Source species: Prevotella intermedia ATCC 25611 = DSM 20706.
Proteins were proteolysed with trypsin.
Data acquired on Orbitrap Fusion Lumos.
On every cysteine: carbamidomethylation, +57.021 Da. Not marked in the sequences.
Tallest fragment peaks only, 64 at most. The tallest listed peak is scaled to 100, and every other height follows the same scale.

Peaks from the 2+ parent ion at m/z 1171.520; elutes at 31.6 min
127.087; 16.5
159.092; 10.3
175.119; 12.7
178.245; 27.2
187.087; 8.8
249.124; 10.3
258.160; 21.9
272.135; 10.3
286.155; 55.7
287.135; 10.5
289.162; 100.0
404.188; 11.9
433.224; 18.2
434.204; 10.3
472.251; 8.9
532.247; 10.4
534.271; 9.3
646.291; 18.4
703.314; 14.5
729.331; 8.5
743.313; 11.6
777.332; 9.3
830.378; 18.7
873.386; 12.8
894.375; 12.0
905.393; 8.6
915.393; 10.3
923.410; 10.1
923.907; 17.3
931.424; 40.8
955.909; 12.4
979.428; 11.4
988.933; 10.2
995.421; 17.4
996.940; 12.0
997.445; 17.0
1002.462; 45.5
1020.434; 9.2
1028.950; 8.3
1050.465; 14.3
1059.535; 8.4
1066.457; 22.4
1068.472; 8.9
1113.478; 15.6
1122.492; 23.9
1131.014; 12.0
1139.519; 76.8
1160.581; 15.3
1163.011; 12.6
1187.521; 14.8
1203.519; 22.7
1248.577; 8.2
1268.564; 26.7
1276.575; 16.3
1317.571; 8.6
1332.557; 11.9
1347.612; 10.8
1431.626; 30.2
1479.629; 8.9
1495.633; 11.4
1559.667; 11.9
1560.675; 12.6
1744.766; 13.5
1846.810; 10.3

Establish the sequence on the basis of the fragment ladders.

Given a precursor m/z of 1171.520 and a charge of 2+, the neutral mass equals 2341.025 Da.

y ladder from the C-terminus, baseline water + proton = 19.018:
y1 175.119: +156.101 = R
y2 289.162: +114.043 = N
y3 404.188: +115.026 = D
y4 532.247: +128.059 = Q
y5 646.291: +114.044 = N
y7 894.375: +248.084 = maybe M(+15.99) + T; order not shown
y8 995.421: +101.046 = T
y9 1066.457: +71.036 = A
y10 1203.519: +137.062 = H
y11 1332.557: +129.038 = E
y12 1495.633: +163.076 = Y
Subtract the last y ion from the whole peptide (MH+): 846.40 = a stretch that the mass alone does not identify

The b series goes from the N-terminus, and its starting value is a proton (1.007):
b2 286.155: +285.148 = maybe E + R, or V + W; order not shown
b3 433.224: +147.069 = F
b4 534.271: +101.047 = T
b 1139.519: +605.248 = a stretch that the mass alone does not identify
b 1276.575: +137.056 = H
b 1347.612: +71.037 = A

The complement of y 1495.633 lies 313.14 from b 534.271: a stretch that the mass alone does not identify

So far the sequence reads [285.148]FT[313.14]YEHAT[248.084]NQDNR, with masses in place of the unread parts.

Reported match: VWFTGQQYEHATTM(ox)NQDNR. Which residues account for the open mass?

- VW: calculated 285.148, observed 285.148
- GQQ: calculated 313.139, observed 313.14
- TM(ox): calculated 248.083, observed 248.084
The peptide's calculated mass is 2341.018 Da.

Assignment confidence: secure
Labelled peaks: 159.092: W immonium, 175.119: y1, 249.124: internal-FT, 258.160: a2, 272.135: y2-NH3, 286.155: b2, 287.135: internal-TGQ, 289.162: y2, 404.188: y3, 433.224: b3, 434.204: internal-FTGQ, 532.247: y4, 534.271: b4, 646.291: y5, 729.331: y6-CH4SO, 830.378: b7-NH3, 894.375: y7, 931.424: y8-CH4SO, 995.421: y8, 996.940: y17-CH4SO++, 997.445: y17-CH4SO++ M+1, 1002.462: y9-CH4SO, 1020.434: y17-NH3++, 1028.950: y17++, 1066.457: y9, 1113.478: y18-NH3++, 1122.492: b9-NH3, 1139.519: b9, 1163.011: prec-NH3++, 1203.519: y10, 1248.577: a10, 1268.564: y11-CH4SO, 1276.575: b10, 1332.557: y11, 1347.612: b11, 1431.626: b12-NH3, 1495.633: y12, 1744.766: y15-CH4SO